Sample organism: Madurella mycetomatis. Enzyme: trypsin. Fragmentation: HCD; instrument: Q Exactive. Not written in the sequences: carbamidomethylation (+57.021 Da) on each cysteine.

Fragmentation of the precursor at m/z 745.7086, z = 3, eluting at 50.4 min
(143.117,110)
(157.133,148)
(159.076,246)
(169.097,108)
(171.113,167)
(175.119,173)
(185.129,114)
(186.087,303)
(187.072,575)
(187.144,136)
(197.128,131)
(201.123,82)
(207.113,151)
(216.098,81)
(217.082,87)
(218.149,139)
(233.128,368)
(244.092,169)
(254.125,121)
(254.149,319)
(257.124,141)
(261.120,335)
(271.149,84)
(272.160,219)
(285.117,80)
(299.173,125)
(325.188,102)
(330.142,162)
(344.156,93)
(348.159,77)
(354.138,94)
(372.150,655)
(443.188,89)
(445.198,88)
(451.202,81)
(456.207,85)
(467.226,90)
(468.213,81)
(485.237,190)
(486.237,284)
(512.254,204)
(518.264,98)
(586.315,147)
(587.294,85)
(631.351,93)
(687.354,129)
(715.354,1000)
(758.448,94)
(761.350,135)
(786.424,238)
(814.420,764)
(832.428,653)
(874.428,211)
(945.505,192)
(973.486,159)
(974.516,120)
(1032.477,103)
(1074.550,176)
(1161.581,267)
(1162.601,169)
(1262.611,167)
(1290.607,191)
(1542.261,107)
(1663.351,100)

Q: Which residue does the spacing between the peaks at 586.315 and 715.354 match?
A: The residue mass of glutamate (E) is 129.043, which matches the gap of 129.039.

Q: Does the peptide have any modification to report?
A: Nope.

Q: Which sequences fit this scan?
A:
* NRPAFEVPYSEISNTNLAGR, very high

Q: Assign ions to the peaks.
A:
175.119	y1
254.125	b2-NH3
271.149	b2
299.173	int. NLA
330.142	int. NTN
586.315	b5
631.351	y6
687.354	a6
715.354	b6
786.424	a7
814.420	b7
832.428	y8
945.505	y9
1074.550	b9
1161.581	b10
1262.611	a11
1290.607	b11

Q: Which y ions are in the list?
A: y1, y6, y8 and y9.

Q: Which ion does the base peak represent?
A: The peak at m/z 715.354 comes from b6, that is, the first 6 residues (NRPAFE), charge 1+.